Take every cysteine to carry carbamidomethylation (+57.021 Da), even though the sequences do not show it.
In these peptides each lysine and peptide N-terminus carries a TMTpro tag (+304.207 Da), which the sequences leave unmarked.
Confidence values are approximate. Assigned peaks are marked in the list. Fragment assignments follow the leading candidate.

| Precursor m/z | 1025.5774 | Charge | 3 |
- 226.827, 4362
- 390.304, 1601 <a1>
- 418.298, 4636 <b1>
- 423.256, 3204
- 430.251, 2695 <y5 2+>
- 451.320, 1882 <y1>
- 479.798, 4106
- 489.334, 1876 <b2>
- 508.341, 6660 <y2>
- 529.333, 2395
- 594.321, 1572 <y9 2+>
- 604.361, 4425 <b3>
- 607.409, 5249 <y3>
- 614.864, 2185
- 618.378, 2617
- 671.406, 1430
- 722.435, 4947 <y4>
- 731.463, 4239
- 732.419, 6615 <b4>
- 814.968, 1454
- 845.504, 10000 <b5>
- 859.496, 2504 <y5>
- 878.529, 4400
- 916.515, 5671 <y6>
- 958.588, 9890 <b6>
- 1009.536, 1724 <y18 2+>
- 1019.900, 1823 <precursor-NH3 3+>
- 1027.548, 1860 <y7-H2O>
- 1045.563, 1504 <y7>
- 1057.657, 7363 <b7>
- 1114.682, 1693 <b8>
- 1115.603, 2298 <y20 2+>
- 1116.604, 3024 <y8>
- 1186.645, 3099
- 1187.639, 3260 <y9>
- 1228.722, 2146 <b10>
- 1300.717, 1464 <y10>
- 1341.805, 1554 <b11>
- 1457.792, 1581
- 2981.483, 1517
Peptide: IADQLIVGGGIANTFIAAQ[Deamidated]GHDVGK
Est. probability: 0.98
Not ruled out: none
PTMs: deamidation on Q19 | Chemical formula: C125[13C]14H226N32[15N]4O41 | Precursor mass error: +1.5 ppm | Bonds covered: 20 of 24 | Measured neutral mass: 3073.710 Da | Residues whose order the peaks leave open: A12-F15

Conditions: Proteins were cut into peptides with trypsin. The data come from Orbitrap Fusion Lumos.